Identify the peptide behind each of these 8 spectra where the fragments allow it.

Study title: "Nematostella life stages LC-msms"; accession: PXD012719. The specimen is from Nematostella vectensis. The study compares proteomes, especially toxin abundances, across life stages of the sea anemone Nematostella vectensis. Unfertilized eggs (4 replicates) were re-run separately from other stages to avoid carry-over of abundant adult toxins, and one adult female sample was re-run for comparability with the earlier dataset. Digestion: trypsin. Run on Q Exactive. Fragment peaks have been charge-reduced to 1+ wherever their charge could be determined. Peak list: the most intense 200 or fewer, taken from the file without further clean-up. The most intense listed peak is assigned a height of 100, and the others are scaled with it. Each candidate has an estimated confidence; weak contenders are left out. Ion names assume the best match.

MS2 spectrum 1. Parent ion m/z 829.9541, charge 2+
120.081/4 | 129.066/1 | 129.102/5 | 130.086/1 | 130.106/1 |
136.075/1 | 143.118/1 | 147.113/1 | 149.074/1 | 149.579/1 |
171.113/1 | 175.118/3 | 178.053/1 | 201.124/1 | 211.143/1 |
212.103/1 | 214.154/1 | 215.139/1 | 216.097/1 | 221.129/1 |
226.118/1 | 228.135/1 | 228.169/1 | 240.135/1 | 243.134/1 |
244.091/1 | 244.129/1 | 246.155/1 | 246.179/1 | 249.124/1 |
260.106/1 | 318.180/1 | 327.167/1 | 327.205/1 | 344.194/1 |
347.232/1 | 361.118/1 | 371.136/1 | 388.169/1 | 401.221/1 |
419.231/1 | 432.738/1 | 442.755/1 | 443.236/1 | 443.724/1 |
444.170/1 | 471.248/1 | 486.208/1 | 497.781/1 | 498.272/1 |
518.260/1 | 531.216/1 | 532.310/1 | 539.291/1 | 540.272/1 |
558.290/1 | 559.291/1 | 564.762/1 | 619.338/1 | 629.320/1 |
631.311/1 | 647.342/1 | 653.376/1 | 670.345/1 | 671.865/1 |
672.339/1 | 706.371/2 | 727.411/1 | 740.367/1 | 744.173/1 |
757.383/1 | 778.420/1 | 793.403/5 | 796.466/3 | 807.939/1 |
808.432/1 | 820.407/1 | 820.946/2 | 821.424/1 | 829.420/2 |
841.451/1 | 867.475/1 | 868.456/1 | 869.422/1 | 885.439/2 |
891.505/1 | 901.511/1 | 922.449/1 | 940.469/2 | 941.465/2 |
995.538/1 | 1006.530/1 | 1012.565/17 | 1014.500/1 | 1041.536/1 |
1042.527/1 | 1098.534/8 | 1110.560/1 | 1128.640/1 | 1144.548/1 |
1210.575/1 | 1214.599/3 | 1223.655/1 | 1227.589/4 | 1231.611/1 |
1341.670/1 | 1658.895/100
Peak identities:
mz,ion
175.118,y1 +R
246.155,y2 +A
518.260,y5 +GNT
442.755,y8^2 +PLR
1012.565,y9 +Q
171.113,b2 +GL
318.180,b3 +F
419.231,b4 +T
532.310,b5 +I
647.342,b6 +D
443.236,y4-H2O
867.475,y8-NH3
995.538,y9-NH3
497.781,y9-H2O^2
498.272,y9-NH3^2
1110.560,y10-NH3
1223.655,y11-NH3
401.221,b4-H2O
629.320,b6-H2O
757.383,b7-H2O
143.118,a2
820.946,prec-H2O^2
821.424,prec-NH3^2
1658.895,prec
120.081,imm. F
Likeliest peptide: GLFTIDQPLRGNTAR [low]

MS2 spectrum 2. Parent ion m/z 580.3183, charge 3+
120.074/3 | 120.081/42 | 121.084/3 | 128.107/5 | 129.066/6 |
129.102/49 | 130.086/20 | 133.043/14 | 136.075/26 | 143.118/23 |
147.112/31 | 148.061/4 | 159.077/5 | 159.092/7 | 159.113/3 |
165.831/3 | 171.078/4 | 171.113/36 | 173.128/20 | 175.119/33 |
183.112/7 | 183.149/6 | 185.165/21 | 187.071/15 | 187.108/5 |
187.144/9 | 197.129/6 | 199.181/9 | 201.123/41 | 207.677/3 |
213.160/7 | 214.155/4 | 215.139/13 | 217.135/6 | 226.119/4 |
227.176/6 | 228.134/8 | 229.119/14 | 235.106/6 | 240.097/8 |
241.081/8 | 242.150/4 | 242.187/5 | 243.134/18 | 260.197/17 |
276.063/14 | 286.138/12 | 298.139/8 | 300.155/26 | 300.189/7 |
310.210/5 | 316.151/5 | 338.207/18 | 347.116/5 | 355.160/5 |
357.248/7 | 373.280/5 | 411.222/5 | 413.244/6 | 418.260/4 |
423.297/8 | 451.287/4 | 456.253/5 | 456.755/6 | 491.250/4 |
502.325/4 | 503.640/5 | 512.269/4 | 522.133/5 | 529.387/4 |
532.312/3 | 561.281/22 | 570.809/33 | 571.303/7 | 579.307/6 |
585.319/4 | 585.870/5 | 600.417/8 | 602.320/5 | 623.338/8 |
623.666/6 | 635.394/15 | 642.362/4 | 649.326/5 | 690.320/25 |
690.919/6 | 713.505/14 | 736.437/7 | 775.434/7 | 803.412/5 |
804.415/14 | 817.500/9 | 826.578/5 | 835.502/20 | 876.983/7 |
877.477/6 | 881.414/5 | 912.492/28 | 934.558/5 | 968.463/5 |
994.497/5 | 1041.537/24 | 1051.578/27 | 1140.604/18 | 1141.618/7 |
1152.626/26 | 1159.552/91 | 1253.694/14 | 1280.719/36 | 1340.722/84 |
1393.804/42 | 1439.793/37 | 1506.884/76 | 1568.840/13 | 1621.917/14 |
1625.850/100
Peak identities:
mz,ion
147.112,y1 +K
260.197,y2 +L
373.280,y3 +L
187.144,y3^2
502.325,y4 +E
775.434,y6 +C(+57.02)L
912.492,y7 +H
456.755,y7^2
1041.537,y8 +E
1140.604,y9 +V
570.809,y9^2
1253.694,y10 +I
1340.722,y11 +S
1439.793,y12 +V
1568.840,y13 +E
1625.850,y14 +G
171.113,b2 +LG
300.155,b3 +E
129.102,y1-H2O
130.086,y1-NH3
242.187,y2-H2O
512.269,y8-H2O^2
804.415,y14-H2O^2
143.118,a2
286.138,GEV internal
298.139,EVS-H2O internal
300.189,VSI internal
316.151,EVS internal
133.043,imm. C(cam)
Likeliest peptide: LGEVSIVEHC(+57.02)LELLK [high]
Formula: C77H131N19O24S; Monoisotopic mass: 1737.9335 Da; Error: -0.3 ppm; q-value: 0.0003; Taxon: Nematostella vectensis

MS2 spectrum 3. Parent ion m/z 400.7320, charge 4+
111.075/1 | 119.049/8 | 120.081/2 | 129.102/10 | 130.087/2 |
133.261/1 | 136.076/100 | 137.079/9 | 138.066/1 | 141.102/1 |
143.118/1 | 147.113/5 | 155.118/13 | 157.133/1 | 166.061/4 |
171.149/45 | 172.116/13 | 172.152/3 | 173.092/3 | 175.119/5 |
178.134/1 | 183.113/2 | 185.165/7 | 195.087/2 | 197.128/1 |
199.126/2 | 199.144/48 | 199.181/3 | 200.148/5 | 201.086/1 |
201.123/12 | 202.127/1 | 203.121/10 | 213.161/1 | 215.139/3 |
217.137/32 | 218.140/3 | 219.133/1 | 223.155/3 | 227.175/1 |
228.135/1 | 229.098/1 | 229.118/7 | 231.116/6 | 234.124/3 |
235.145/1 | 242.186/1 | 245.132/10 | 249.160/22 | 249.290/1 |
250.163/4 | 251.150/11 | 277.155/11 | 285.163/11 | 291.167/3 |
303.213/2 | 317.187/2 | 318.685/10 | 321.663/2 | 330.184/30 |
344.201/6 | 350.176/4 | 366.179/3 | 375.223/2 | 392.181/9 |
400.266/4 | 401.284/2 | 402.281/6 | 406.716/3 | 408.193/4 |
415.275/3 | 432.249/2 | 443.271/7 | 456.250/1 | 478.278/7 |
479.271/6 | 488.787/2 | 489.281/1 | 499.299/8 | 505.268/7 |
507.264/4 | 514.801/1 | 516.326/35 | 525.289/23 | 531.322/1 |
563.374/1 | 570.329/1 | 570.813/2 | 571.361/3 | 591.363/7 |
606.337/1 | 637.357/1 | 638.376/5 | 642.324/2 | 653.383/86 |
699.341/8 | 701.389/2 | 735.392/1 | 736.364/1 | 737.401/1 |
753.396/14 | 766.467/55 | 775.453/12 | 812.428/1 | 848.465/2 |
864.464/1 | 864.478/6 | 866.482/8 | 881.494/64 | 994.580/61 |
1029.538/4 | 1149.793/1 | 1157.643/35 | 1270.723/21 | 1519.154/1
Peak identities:
mz,ion
147.113,y1 +K
303.213,y2 +R
516.326,y4 +NV
653.383,y5 +H
766.467,y6 +L
881.494,y7 +D
994.580,y8 +L
1157.643,y9 +Y
1270.723,y10 +L
701.389,y11^2 +M
199.144,b2 +VV
330.184,b3 +M
443.271,b4 +L
606.337,b5 +Y
129.102,y1-H2O
130.087,y1-NH3
499.299,y4-NH3
318.685,y5-NH3^2
375.223,y6-NH3^2
864.464,y7-NH3
432.249,y7-H2O^2
488.787,y8-H2O^2
489.281,y8-NH3^2
570.813,y9-NH3^2
171.149,a2
415.275,a4
201.123,LD-CO internal
203.121,VM-CO internal
217.137,ML-CO internal
223.155,LH-CO internal
229.118,LD internal
231.116,VM internal
245.132,ML internal
249.160,LY-CO internal
251.150,LH internal
277.155,LY internal
344.201,VML internal
366.179,DLH internal
392.181,YLD internal
408.193,MLY internal
505.268,LYLD internal
507.264,VMLY internal
136.076,imm. Y
137.079,imm. Y 13C
172.152,a2 13C
200.148,b2 13C
202.127,LD-CO internal 13C
218.140,ML-CO internal 13C
250.163,LY-CO internal 13C
Likeliest peptide: VVMLYLDLHNVRK [high]
Formula: C73H122N20O18S; Monoisotopic mass: 1598.8967 Da; Error: +1.4 ppm; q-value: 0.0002; Taxon: Nematostella vectensis

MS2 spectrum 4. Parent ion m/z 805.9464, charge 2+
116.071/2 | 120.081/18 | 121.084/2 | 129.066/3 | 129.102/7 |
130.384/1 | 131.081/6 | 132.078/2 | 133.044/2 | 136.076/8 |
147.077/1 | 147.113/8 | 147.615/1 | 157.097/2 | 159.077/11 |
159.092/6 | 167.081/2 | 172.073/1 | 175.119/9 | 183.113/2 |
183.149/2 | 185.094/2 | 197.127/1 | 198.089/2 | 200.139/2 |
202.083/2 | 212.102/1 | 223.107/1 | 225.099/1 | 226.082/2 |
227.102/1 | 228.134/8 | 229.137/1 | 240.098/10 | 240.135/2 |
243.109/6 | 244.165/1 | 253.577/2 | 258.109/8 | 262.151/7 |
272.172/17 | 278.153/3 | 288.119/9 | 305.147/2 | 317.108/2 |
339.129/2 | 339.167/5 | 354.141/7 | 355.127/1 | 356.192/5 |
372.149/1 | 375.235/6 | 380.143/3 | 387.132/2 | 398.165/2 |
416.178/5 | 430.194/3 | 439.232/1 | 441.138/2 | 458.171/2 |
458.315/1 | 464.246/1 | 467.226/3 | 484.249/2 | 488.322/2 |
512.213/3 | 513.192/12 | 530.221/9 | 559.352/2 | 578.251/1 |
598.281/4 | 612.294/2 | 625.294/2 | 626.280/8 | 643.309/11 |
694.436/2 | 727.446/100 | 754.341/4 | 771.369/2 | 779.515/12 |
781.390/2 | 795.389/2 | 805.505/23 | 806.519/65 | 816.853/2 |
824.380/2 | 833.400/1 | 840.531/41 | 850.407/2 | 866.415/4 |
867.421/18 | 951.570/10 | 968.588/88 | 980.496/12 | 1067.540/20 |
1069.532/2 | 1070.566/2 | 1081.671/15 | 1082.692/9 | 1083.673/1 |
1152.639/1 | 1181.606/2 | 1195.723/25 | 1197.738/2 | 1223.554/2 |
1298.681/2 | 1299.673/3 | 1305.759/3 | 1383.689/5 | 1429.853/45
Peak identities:
mz,ion
175.119,y1 +R
262.151,y2 +S
375.235,y3 +L
488.322,y4 +L
559.352,y5 +A
727.446,y7 +PA
840.531,y8 +L
968.588,y9 +Q
1081.671,y10 +I
1195.723,y11 +N
159.077,b2 +SA
288.119,b3 +E
416.178,b4 +Q
530.221,b5 +N
643.309,b6 +I
771.369,b7 +Q
951.570,y9-NH3
1305.759,y12-H2O
398.165,b4-H2O
512.213,b5-H2O
513.192,b5-NH3
625.294,b6-H2O
626.280,b6-NH3
754.341,b7-NH3
867.421,b8-NH3
131.081,a2
200.139,NI-CO internal
228.134,NI internal
240.098,EQ-H2O internal
240.135,PAA internal
243.109,QN internal
258.109,EQ internal
354.141,EQN-H2O internal
356.192,QNI internal
372.149,EQN internal
484.249,QNIQ internal
229.137,NI internal 13C
Likeliest peptide: SAEQNIQLPAALLSR [high]
Formula: C69H119N21O23; Monoisotopic mass: 1609.8788 Da; Error: -0.3 ppm; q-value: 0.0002; Taxon: Nematostella vectensis

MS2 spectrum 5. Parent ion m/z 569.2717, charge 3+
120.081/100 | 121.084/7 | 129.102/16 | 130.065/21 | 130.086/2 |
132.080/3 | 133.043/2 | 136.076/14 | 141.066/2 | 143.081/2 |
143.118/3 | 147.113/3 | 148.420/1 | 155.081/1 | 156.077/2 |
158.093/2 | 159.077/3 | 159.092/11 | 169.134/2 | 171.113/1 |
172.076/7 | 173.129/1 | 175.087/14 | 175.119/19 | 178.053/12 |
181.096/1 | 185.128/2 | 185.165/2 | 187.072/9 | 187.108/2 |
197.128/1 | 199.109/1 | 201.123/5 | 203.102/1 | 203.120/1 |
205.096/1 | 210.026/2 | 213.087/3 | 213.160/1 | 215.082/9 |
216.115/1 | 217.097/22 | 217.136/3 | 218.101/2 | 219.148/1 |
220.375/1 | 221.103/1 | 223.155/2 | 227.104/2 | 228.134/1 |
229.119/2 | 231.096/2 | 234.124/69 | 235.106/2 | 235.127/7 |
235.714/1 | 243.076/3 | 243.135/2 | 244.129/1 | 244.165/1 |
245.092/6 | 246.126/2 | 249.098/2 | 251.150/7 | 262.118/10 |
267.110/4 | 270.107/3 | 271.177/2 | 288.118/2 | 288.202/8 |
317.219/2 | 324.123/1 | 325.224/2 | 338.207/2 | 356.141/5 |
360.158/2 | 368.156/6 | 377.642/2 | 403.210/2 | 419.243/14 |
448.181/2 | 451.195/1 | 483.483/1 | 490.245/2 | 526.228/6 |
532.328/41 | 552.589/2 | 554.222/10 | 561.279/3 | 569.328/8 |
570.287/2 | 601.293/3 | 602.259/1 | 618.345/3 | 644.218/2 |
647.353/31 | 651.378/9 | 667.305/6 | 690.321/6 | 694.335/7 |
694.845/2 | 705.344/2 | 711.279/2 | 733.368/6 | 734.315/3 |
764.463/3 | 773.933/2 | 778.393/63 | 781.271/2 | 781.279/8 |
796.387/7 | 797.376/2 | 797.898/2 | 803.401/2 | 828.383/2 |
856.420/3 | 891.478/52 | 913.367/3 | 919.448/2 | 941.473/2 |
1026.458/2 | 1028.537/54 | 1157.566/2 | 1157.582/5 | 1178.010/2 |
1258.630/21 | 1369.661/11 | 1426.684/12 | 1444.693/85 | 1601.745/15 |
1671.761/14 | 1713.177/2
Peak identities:
mz,ion
175.119,y1 +R
288.202,y2 +L
419.243,y3 +M
532.328,y4 +L
647.353,y5 +D
778.393,y6 +M
891.478,y7 +L
1028.537,y8 +H
1157.582,y9 +E
1258.630,y10 +T
694.335,y11^2 +E
1444.693,y12 +G
796.387,y13^2 +F
262.118,b2 +NF
448.181,b4 +GE
158.093,y1-NH3
271.177,y2-NH3
1369.661,y11-H2O
1426.684,y12-H2O
245.092,b2-NH3
234.124,a2
159.077,GE-CO internal
187.072,GE internal
201.123,DL-CO internal
203.102,ET-CO internal
205.096,FG internal
213.087,ET-H2O internal
223.155,HL-CO internal
229.119,DL internal
231.096,ET internal
249.098,EH-H2O internal
251.150,HL internal
267.110,EH internal
270.107,GET-H2O internal
288.118,GET internal
360.158,LMD internal
368.156,TEH internal
120.081,imm. F
121.084,imm. F 13C
235.127,a2 13C
Likeliest peptide: NFGETEHLMDLMLR [high]
Formula: C73H116N20O23S2; Monoisotopic mass: 1704.7964 Da; Error: -1.8 ppm; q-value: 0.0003; Taxon: Nematostella vectensis

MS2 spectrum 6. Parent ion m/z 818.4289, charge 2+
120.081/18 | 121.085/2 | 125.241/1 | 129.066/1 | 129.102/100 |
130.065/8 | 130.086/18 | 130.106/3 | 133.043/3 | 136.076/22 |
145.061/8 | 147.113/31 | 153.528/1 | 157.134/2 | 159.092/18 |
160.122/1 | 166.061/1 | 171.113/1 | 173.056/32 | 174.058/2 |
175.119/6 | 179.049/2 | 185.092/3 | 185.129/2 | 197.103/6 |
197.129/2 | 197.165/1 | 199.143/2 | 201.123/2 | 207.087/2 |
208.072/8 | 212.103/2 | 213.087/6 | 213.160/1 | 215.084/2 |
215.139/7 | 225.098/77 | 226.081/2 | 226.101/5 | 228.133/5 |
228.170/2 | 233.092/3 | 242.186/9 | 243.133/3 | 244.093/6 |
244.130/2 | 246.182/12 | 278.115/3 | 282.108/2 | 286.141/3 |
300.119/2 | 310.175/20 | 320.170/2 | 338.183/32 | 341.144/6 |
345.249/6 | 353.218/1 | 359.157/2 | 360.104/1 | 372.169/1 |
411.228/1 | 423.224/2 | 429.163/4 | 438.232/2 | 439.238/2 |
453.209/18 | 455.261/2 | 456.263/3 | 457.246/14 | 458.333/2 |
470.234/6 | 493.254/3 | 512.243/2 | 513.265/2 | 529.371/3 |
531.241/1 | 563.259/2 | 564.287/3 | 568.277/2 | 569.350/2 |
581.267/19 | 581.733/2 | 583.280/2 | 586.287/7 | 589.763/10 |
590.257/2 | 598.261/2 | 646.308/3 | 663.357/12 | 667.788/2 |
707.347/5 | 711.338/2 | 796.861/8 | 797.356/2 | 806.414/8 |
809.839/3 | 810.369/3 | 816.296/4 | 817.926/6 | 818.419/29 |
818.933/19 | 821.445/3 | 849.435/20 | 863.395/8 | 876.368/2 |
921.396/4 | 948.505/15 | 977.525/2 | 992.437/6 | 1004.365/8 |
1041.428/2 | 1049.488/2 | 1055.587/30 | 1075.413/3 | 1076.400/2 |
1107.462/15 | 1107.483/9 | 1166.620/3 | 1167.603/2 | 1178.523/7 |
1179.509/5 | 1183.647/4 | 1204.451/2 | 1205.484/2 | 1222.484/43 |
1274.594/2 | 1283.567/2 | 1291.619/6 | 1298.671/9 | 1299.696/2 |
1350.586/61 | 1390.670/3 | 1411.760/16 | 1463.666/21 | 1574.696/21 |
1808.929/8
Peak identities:
mz,ion
147.113,y1 +K
246.182,y2 +V
345.249,y3 +V
458.333,y4 +L
529.371,y5 +A
1055.587,y9
1183.647,y10 +Q
1298.671,y11 +D
1411.760,y12 +L
225.098,b2 +SH
338.183,b3 +L
453.209,b4 +D
581.267,b5 +Q
921.396,b8 +PEN
1107.483,b9 +W
1178.523,b10 +A
589.763,b10^2
1291.619,b11 +L
646.308,b11^2
1390.670,b12 +V
129.102,y1-H2O
130.086,y1-NH3
228.170,y2-H2O
1166.620,y10-NH3
207.087,b2-H2O
320.170,b3-H2O
563.259,b5-H2O
1274.594,b11-NH3
197.103,a2
341.144,DQP internal
372.169,NWA internal
598.261,PENWA internal
159.092,imm. W
130.106,y1-H2O 13C
226.101,b2 13C
Likeliest peptide: SHLDQPENWALVVK [high]
Formula: C74H114N20O22; Monoisotopic mass: 1634.8417 Da; Error: +1.0 ppm; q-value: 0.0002; Taxon: Nematostella vectensis

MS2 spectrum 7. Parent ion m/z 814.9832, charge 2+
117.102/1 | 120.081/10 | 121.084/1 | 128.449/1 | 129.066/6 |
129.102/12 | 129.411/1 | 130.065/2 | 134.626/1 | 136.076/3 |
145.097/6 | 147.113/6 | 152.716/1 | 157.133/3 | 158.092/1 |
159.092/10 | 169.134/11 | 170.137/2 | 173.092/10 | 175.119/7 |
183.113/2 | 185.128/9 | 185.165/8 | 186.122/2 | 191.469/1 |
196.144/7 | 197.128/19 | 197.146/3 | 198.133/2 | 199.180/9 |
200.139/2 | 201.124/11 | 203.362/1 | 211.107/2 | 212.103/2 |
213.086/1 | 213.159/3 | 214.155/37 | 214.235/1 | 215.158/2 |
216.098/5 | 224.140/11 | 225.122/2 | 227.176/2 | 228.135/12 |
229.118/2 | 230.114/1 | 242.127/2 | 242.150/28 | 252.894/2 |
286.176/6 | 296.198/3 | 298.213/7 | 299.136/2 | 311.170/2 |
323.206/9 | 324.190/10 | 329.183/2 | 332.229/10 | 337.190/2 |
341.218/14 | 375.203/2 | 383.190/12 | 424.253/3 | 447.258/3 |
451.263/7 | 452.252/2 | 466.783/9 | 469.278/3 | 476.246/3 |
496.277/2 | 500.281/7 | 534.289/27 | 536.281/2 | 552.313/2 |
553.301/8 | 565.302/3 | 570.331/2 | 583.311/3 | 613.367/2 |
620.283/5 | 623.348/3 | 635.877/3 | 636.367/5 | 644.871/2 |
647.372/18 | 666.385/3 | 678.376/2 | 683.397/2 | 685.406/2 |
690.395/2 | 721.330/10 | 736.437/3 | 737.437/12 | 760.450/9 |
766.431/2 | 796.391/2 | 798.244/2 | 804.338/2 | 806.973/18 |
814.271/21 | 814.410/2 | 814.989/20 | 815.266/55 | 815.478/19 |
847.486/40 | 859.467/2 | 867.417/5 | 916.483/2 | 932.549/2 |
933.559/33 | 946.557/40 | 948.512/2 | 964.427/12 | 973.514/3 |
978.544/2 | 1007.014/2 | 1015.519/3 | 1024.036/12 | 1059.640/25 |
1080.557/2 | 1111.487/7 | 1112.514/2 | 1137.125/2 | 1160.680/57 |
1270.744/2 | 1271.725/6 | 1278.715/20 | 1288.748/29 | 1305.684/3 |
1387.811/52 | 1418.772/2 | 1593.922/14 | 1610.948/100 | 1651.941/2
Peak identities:
mz,ion
147.113,y1 +K
332.229,y3 +GK
447.258,y4 +D
534.289,y5 +S
647.372,y6 +L
760.450,y7 +L
847.486,y8 +S
424.253,y8^2
946.557,y9 +V
1059.640,y10 +L
1160.680,y11 +T
1288.748,y12 +Q
644.871,y12^2
1387.811,y13 +V
242.150,b2 +QI
341.218,b3 +V
469.278,b4 +Q
570.331,b5 +T
129.102,y1-H2O
1270.744,y12-H2O
1271.725,y12-NH3
635.877,y12-H2O^2
636.367,y12-NH3^2
685.406,y13-H2O^2
224.140,b2-H2O
225.122,b2-NH3
323.206,b3-H2O
324.190,b3-NH3
451.263,b4-H2O
452.252,b4-NH3
552.313,b5-H2O
553.301,b5-NH3
666.385,b6-NH3
214.155,a2
183.113,SL-H2O internal
185.165,IV-CO internal
186.122,GK internal
199.180,LL-CO internal
200.139,VQ-CO internal
201.124,SL internal
212.103,QT-H2O internal
213.159,IV internal
227.176,LL internal
228.135,VQ internal
230.114,QT internal
311.170,VQT-H2O internal
329.183,VQT internal
215.158,a2 13C
Likeliest peptide: QIVQTLVSLLSDGKK [high]
Formula: C72H129N19O23; Monoisotopic mass: 1627.9509 Da; Error: +0.6 ppm; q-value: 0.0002; Taxon: Nematostella vectensis

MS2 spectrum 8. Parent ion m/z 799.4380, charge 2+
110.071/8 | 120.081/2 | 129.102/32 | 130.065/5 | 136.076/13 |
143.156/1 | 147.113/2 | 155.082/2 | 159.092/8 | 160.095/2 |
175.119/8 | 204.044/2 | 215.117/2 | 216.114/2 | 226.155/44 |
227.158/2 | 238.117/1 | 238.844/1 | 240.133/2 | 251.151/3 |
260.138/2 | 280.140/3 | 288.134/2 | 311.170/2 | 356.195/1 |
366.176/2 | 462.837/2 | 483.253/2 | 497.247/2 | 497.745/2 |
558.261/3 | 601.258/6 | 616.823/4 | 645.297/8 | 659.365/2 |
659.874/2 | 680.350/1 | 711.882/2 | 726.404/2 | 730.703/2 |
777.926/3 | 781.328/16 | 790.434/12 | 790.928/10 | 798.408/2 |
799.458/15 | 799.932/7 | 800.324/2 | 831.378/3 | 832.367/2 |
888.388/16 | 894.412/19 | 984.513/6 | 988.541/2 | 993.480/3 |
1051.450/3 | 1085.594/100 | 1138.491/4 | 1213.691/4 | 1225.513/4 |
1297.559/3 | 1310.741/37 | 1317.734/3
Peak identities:
mz,ion
175.119,y1 +R
988.541,y9
1085.594,y10 +P
1213.691,y11 +K
1310.741,y12 +P
288.134,b2 +WT
260.138,a2
790.434,prec-H2O^2
226.155,PK internal
159.092,imm. W
160.095,imm. W 13C
227.158,PK internal 13C
Likeliest peptide: WTPKPSAELTAQLR [fairly high]
Formula: C72H116N20O21; Monoisotopic mass: 1596.8624 Da; Error: -0.6 ppm; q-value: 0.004; Taxon: Nematostella vectensis